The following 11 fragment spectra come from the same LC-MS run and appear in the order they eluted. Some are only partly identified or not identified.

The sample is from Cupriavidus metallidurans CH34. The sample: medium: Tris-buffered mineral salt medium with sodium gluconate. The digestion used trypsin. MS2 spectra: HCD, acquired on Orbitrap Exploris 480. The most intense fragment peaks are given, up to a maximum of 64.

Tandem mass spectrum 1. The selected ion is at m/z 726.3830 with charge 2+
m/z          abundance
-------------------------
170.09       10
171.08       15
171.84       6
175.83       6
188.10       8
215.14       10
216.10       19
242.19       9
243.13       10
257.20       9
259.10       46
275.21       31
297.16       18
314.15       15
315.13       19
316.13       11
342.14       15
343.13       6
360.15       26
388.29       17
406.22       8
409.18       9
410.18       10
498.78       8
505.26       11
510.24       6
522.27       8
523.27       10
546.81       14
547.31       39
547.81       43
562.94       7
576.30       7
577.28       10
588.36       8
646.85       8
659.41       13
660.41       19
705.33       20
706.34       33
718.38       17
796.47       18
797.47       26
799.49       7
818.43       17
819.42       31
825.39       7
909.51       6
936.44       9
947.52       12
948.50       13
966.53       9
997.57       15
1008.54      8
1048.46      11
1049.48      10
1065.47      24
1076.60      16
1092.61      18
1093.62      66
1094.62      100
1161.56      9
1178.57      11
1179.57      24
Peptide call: SGNTPAQHAAEIKK (prob. 0.99)
Mods: none
Cleavages seen: 6 of 13
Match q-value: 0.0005
Organism: Cupriavidus metallidurans
Specificity: one end was not made by the enzyme
Fragment annotation: 257.20 [y(2)-18], 259.10 [b(3)], 275.21 [y(2)], 342.14 [b(4)-18], 360.15 [b(4)], 388.29 [y(3)], 546.81 [y(10)^2], 659.41 [y(6)], 796.47 [y(7)], 1092.61 [y(10)]

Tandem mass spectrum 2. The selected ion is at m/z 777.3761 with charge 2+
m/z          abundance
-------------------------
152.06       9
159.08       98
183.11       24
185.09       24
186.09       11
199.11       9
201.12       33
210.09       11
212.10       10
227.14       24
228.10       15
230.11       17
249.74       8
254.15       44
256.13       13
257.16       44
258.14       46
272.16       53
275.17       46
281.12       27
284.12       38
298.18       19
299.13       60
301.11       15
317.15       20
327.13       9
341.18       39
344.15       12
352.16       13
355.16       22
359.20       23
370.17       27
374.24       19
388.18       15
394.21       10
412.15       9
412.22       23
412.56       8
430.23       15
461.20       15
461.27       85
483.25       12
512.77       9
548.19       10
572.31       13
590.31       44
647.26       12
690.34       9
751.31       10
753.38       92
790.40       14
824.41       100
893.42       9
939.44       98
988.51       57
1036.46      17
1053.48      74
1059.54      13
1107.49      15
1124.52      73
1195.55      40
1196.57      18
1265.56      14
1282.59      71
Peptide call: SAISAANN(deam)AYESVQK (prob. 0.99)
Mods: deamidation on N8
Cleavages seen: 12 of 14
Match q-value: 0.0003
Organism: Cupriavidus metallidurans
Fragment annotation: 159.08 [b(2)], 183.11 [int IS-18], 186.09 [int AN], 201.12 [int IS], 212.10 [int SAA-18], 230.11 [int SAA], 254.15 [b(3)-18], 257.16 [y(2)-18], 258.14 [y(2)-17], 272.16 [b(3)], 275.17 [y(2)], 301.11 [int ANN(deam)], 341.18 [b(4)-18], 359.20 [b(4)], 374.24 [y(3)], 412.22 [b(5)-18], 430.23 [b(5)], 461.27 [y(4)], 483.25 [b(6)-18], 572.31 [y(5)-18], 590.31 [y(5)], 753.38 [y(6)], 824.41 [y(7)], 939.44 [y(8)], 1036.46 [y(9)-17], 1053.48 [y(9)], 1107.49 [y(10)-17], 1124.52 [y(10)], 1195.55 [y(11)], 1265.56 [y(12)-17], 1282.59 [y(12)]

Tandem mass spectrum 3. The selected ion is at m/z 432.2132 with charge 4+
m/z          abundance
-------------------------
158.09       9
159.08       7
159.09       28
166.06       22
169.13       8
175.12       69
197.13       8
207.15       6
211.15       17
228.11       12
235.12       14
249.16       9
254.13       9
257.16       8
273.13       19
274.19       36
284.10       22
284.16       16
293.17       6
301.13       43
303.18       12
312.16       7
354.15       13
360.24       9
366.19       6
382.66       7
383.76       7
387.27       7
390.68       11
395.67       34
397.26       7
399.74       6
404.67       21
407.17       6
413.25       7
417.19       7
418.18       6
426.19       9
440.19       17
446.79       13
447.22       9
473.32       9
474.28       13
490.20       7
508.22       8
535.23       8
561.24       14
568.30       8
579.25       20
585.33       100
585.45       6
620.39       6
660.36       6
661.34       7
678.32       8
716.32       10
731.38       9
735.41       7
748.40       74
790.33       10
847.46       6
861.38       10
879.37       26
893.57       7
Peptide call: YHPHGDTAVYDT(-h2o)IVR (prob. 0.55) or YHPHGDTAVYD(-h2o)TIVR (prob. 0.35)
Organism: Cupriavidus metallidurans
Fragment annotation under the best match: 158.09 [y(1)-17], 169.13 [int T(-h2o)I-28], 175.12 [y(1)], 197.13 [int T(-h2o)I], 235.12 [int HP], 257.16 [y(2)-17], 273.13 [a(2)], 274.19 [y(2)], 293.17 [y(5)^2], 301.13 [b(2)], 312.16 [int DT(-h2o)I], 354.15 [b(6)^2], 366.19 [y(6)-17^2], 387.27 [y(3)], 395.67 [b(7)-18^2], 404.67 [b(7)^2], 407.17 [int PHGD], 440.19 [b(8)^2], 508.22 [int PHGDT], 568.30 [y(5)-17], 579.25 [int PHGDTA], 585.33 [y(5)], 748.40 [y(6)], 790.33 [b(7)-18], 847.46 [y(7)], 879.37 [b(8)]

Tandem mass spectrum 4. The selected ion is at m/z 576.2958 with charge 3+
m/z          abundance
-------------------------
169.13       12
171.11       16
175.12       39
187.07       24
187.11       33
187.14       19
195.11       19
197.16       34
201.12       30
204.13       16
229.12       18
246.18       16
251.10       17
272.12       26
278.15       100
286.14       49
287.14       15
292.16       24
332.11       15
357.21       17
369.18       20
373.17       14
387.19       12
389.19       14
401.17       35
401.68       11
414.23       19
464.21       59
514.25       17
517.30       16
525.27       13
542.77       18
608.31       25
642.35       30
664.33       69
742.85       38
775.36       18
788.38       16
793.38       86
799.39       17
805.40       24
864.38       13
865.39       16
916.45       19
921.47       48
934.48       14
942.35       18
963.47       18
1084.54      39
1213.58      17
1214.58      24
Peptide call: KLGDVEYKESIGEMK isolated at M+1 (prob. 0.99)
Mods: none
Cleavages seen: 10 of 14
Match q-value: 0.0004
Organism: Cupriavidus metallidurans
Fragment annotation: 171.11 [int LG], 187.07 [int GE], 201.12 [int SI], 229.12 [int VE], 272.12 [int GDV], 278.15 [y(2)], 286.14 [int LGD], 292.16 [int YK], 387.19 [int ESIG], 389.19 [y(3)-18], 401.17 [int GDVE], 414.23 [b(4)], 464.21 [y(4)], 542.77 [y(9)^2], 642.35 [b(6)], 664.33 [y(6)], 742.85 [y(13)^2], 775.36 [y(7)-18], 788.38 [b(7)-17], 793.38 [y(7)], 799.39 [y(14)^2], 805.40 [b(7)], 921.47 [y(8)], 1084.54 [y(9)], 1213.58 [y(10)], 1214.58 [y(10)+i]

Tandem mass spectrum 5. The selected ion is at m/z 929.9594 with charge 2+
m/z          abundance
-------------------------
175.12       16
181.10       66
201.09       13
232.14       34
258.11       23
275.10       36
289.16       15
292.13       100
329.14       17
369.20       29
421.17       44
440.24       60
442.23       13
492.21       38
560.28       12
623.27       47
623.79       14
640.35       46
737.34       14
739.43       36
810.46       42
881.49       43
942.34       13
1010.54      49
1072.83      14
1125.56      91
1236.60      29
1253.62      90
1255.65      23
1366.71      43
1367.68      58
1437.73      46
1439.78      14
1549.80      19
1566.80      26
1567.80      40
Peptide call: YQEALQDEAAVTVAHGR isolated at M+1 (prob. 0.99)
Mods: none
Cleavages seen: 14 of 16
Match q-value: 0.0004
Organism: Cupriavidus metallidurans
Fragment annotation: 175.12 [y(1)], 201.09 [int EA], 232.14 [y(2)], 258.11 [int QE], 275.10 [b(2)-17], 292.13 [b(2)], 329.14 [int QEA], 369.20 [y(3)], 421.17 [b(3)], 440.24 [y(4)], 442.23 [int QEAL], 492.21 [b(4)], 640.35 [y(6)], 739.43 [y(7)], 810.46 [y(8)], 881.49 [y(9)], 1010.54 [y(10)], 1125.56 [y(11)], 1236.60 [y(12)-17], 1253.62 [y(12)], 1366.71 [y(13)], 1437.73 [y(14)], 1566.80 [y(15)], 1567.80 [y(15)+i]

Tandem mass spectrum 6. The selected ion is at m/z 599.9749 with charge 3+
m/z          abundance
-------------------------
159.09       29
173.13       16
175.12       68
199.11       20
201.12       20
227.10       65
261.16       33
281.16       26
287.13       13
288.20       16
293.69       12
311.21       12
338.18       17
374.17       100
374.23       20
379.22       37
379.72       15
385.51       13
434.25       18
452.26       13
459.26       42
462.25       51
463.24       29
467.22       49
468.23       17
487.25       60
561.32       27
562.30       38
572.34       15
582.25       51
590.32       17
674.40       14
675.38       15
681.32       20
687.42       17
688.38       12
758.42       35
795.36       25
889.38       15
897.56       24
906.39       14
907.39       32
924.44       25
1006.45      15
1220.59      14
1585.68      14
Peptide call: QLTHVLT(-h2o)VENVDYER (prob. 0.75) or QLTHVLTVE(-h2o)NVDYER (prob. 0.05)
Organism: Cupriavidus metallidurans
Fragment annotation under the best match: 175.12 [y(1)], 281.16 [b(5)-18^2], 287.13 [y(2)-17], 338.18 [int THV], 379.22 [b(7)-18^2], 462.25 [b(4)-18], 463.24 [b(4)-17], 467.22 [y(3)], 561.32 [b(5)-18], 562.30 [b(5)-17], 582.25 [y(4)], 674.40 [b(6)-18], 675.38 [b(6)-17], 681.32 [y(5)], 758.42 [b(7)-17], 795.36 [y(6)], 906.39 [y(7)-18], 907.39 [y(7)-17], 1006.45 [y(8)-17]

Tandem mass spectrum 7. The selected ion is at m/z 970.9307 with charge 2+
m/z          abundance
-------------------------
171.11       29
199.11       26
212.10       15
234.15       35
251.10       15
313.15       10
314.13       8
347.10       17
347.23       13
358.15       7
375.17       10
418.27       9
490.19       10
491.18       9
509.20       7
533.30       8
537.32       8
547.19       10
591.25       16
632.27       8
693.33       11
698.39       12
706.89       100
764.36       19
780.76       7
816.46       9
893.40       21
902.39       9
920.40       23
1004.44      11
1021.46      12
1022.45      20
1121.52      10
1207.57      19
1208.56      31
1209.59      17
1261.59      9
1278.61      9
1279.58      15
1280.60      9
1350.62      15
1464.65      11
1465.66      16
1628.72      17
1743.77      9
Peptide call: TPNYDAASVQ(deam)EAC(cam)DAISK (prob. 0.95)
Mods: deamidation on Q10 and carbamidomethylation on C13
Cleavages seen: 16 of 17
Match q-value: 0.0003
Organism: Cupriavidus metallidurans
Fragment annotation: 171.11 [a(2)], 199.11 [b(2)], 212.10 [int PN], 234.15 [y(2)], 313.15 [b(3)], 347.10 [int AC(cam)D], 347.23 [y(3)], 418.27 [y(4)], 490.19 [int PNYD], 533.30 [y(5)], 591.25 [b(5)], 693.33 [y(6)], 764.36 [y(7)], 893.40 [y(8)], 902.39 [b(9)-17], 920.40 [y(17)^2], 1004.44 [y(9)-18], 1022.45 [y(9)], 1121.52 [y(10)], 1208.56 [y(11)], 1261.59 [y(12)-18], 1279.58 [y(12)], 1350.62 [y(13)], 1465.66 [y(14)], 1628.72 [y(15)]

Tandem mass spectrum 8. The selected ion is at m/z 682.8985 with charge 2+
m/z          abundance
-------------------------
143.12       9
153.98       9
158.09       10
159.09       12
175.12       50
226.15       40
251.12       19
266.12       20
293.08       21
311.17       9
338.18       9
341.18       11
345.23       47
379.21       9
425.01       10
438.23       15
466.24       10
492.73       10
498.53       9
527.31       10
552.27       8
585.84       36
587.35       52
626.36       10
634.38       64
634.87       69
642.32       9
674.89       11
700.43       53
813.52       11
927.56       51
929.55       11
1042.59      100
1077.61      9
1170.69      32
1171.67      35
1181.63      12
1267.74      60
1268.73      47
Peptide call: PPKDNLILEGIR (prob. 0.99)
Mods: none
Cleavages seen: 10 of 11
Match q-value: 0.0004
Organism: Cupriavidus metallidurans
Specificity: one end was not made by the enzyme
Fragment annotation: 158.09 [y(1)-17], 175.12 [y(1)], 226.15 [int PK], 341.18 [int PKD], 345.23 [y(3)], 438.23 [b(4)], 552.27 [b(5)], 585.84 [y(10)^2], 587.35 [y(5)], 634.38 [y(11)^2], 700.43 [y(6)], 813.52 [y(7)], 927.56 [y(8)], 1042.59 [y(9)], 1077.61 [b(10)], 1170.69 [y(10)], 1267.74 [y(11)]

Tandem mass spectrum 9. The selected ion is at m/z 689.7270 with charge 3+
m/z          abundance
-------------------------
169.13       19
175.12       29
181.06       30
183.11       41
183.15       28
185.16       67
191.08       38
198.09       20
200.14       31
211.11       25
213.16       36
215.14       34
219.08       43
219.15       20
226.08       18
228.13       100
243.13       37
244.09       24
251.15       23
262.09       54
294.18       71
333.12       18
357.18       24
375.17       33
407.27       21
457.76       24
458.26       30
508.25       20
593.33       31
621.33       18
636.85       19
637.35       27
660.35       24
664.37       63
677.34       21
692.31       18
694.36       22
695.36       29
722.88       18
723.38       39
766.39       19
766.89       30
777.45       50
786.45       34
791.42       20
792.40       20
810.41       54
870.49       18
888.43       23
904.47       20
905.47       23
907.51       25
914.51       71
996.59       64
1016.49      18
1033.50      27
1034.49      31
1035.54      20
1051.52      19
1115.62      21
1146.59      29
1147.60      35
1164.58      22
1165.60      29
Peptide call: KLSETTPLAQPIQQIEIR isolated at M+2 (prob. 0.50)
Fragment annotation: 175.12 [y(1)], 458.26 [b(4)], 660.35 [b(6)], 786.45 [y(6)], 870.49 [b(8)], 996.59 [y(8)]

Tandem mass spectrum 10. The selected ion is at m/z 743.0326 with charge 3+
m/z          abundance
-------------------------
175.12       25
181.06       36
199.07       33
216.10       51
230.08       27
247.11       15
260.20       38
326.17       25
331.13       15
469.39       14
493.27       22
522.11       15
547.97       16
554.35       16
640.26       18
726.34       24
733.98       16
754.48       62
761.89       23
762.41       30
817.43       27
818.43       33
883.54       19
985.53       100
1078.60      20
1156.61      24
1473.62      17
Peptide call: SQDNFLGC(cam)EVH(cam)EPGVGALLK (prob. 0.35)
Fragment annotation: 199.07 [b(2)-17], 216.10 [b(2)], 260.20 [y(2)], 331.13 [b(3)], 754.48 [y(8)], 761.89 [y(14)^2], 818.43 [y(15)^2], 883.54 [y(9)], 1473.62 [b(12)]

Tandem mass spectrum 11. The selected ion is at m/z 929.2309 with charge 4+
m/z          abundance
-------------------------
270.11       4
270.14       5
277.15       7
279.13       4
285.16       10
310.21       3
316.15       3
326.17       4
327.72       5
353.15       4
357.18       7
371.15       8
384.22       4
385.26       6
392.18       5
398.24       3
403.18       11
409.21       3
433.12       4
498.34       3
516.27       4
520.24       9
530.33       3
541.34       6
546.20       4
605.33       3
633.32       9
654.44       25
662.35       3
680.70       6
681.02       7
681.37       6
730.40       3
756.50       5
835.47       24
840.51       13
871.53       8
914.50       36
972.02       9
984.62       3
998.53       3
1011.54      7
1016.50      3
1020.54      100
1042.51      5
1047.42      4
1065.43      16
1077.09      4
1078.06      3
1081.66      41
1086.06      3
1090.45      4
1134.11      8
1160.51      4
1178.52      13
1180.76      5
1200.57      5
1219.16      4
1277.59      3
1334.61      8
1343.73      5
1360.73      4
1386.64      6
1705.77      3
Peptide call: YLDQISDDDIVGLNIPN(deam)GTPLVYELDADLRPLR (prob. 0.99)
Mods: deamidation on N17
Cleavages seen: 19 of 32
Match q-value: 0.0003
Organism: Cupriavidus metallidurans
Fragment annotation: 270.11 [int PN(deam)G], 277.15 [b(2)], 285.16 [int GLN], 310.21 [int PLV], 316.15 [int ISD], 326.17 [int IPN(deam)], 327.72 [y(5)^2], 357.18 [int LDQ], 371.15 [int PN(deam)GT], 384.22 [int VGLN], 385.26 [y(3)], 392.18 [b(3)], 398.24 [int GLNI], 433.12 [int SDDD], 520.24 [b(4)], 605.33 [a(5)], 633.32 [b(5)], 654.44 [y(5)], 680.70 [y(18)^3], 730.40 [y(12)^2], 835.47 [y(14)^2], 840.51 [y(7)], 914.50 [y(16)^2], 972.02 [y(17)^2], 1011.54 [y(18)-18^2], 1020.54 [y(18)^2], 1047.42 [b(9)-18], 1065.43 [b(9)], 1077.09 [y(19)^2], 1134.11 [y(20)^2], 1160.51 [b(10)-18], 1178.52 [b(10)], 1219.16 [y(22)^2], 1277.59 [b(11)], 1334.61 [b(12)], 1360.73 [y(11)]